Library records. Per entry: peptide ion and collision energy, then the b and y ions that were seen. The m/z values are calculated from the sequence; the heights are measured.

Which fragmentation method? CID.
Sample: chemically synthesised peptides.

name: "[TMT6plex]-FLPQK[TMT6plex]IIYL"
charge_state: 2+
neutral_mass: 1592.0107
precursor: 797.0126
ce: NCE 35
peaks:
- [377.239, 15, "b1"]
- [490.323, 21, "b2"]
- [536.850, 20, "b5 2+"]
- [593.392, 42, "b6 2+"]
- [649.934, 100, "b7 2+"]
- [715.434, 2, "b4"]
- [731.465, 42, "b8 2+"]
- [878.591, 2, "y5"]
- [1103.703, 35, "y7"]
- [1185.776, 1, "b6"]
- [1216.787, 8, "y8"]

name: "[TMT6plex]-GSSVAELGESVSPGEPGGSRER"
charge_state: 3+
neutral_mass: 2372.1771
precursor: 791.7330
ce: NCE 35
peaks:
- [274.151, 3, "y4 2+"]
- [287.192, 2, "b1"]
- [302.662, 2, "y5 2+"]
- [304.162, 3, "y2"]
- [331.172, 1, "y6 2+"]
- [374.224, 2, "b2"]
- [379.699, 78, "y7 2+"]
- [444.220, 2, "y8 2+"]
- [460.263, 2, "y3"]
- [461.256, 5, "b3"]
- [472.731, 3, "y9 2+"]
- [521.257, 26, "y10 2+"]
- [547.295, 2, "y4"]
- [560.324, 15, "b4"]
- [564.773, 21, "y11 2+"]
- [604.316, 2, "y5"]
- [614.307, 8, "y12 2+"]
- [631.361, 23, "b5"]
- [657.823, 65, "y13 2+"]
- [661.338, 3, "y6"]
- [722.345, 3, "y14 2+"]
- [750.856, 8, "y15 2+"]
- [758.390, 29, "y7"]
- [760.404, 100, "b6"]
- [807.398, 33, "y16 2+"]
- [871.919, 3, "y17 2+"]
- [873.488, 26, "b7"]
- [887.433, 2, "y8"]
- [907.437, 8, "y18 2+"]
- [930.509, 14, "b8"]
- [944.454, 4, "y9"]
- [956.972, 4, "y19 2+"]
- [1000.488, 9, "y20 2+"]
- [1035.519, 5, "b20 2+"]
- [1041.507, 16, "y10"]
- [1044.004, 4, "y21 2+"]
- [1059.552, 34, "b9"]
- [1100.040, 26, "b21 2+"]
- [1128.539, 20, "y11"]
- [1146.584, 12, "b10"]
- [1227.608, 10, "y12"]
- [1245.652, 6, "b11"]
- [1314.640, 7, "y13"]
- [1332.684, 16, "b12"]
- [1615.801, 27, "b15"]

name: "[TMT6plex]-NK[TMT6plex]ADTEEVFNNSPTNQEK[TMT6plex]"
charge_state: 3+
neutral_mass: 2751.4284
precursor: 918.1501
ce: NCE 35
peaks:
- [344.213, 1, "b1"]
- [351.239, 1, "b2 2+"]
- [376.276, 26, "y1"]
- [386.758, 2, "b3 2+"]
- [444.271, 33, "b4 2+"]
- [473.264, 100, "y6 2+"]
- [494.795, 2, "b5 2+"]
- [505.318, 13, "y2"]
- [516.780, 5, "y7 2+"]
- [559.316, 10, "b6 2+"]
- [573.801, 1, "y8 2+"]
- [623.838, 42, "b7 2+"]
- [630.823, 5, "y9 2+"]
- [633.377, 10, "y3"]
- [673.372, 42, "b8 2+"]
- [701.471, 2, "b2"]
- [704.357, 4, "y10 2+"]
- [747.420, 46, "y4"]
- [772.508, 4, "b3"]
- [803.927, 31, "b10 2+"]
- [818.412, 1, "y12 2+"]
- [848.468, 6, "y5"]
- [860.949, 54, "b11 2+"]
- [882.934, 4, "y13 2+"]
- [887.535, 12, "b4"]
- [904.465, 43, "b12 2+"]
- [945.520, 69, "y6"]
- [952.991, 3, "b13 2+"]
- [988.583, 1, "b5"]
- [1003.515, 6, "b14 2+"]
- [1032.552, 19, "y7"]
- [1060.537, 12, "b15 2+"]
- [1117.625, 3, "b6"]
- [1124.566, 12, "b16 2+"]
- [1146.595, 13, "y8"]
- [1189.087, 18, "b17 2+"]
- [1246.668, 8, "b7"]
- [1260.638, 12, "y9"]
- [1345.736, 12, "b8"]
- [1407.707, 8, "y10"]
- [1492.805, 6, "b9"]
- [1506.775, 2, "y11"]
- [1606.848, 5, "b10"]
- [1635.818, 1, "y12"]
- [1720.891, 3, "b11"]
- [1807.923, 5, "b12"]
- [1865.908, 4, "y14"]

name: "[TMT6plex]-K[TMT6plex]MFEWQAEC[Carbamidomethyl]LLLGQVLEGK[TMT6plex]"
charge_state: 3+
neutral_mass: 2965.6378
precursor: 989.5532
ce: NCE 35
peaks:
- [376.276, 3, "y1"]
- [433.297, 17, "y2"]
- [497.793, 2, "b4 2+"]
- [562.340, 14, "y3"]
- [587.428, 1, "b1"]
- [590.833, 1, "b5 2+"]
- [654.862, 6, "b6 2+"]
- [675.424, 34, "y4"]
- [690.381, 6, "b7 2+"]
- [754.902, 13, "b8 2+"]
- [774.492, 17, "y5"]
- [834.918, 37, "b9 2+"]
- [891.460, 50, "b10 2+"]
- [894.000, 1, "y14 2+"]
- [902.551, 11, "y6"]
- [948.002, 100, "b11 2+"]
- [959.572, 61, "y7"]
- [994.580, 2, "b4"]
- [1004.544, 39, "b12 2+"]
- [1033.054, 24, "b13 2+"]
- [1072.656, 20, "y8"]
- [1097.084, 41, "b14 2+"]
- [1125.095, 2, "y17 2+"]
- [1146.618, 59, "b15 2+"]
- [1180.659, 2, "b5"]
- [1185.740, 7, "y9"]
- [1203.160, 28, "b16 2+"]
- [1267.681, 37, "b17 2+"]
- [1296.192, 8, "b18 2+"]
- [1298.824, 2, "y10"]
- [1308.718, 3, "b6"]
- [1379.755, 2, "b7"]
- [1458.855, 2, "y11"]
- [1508.797, 3, "b8"]
- [1781.912, 1, "b10"]
- [1894.996, 1, "b11"]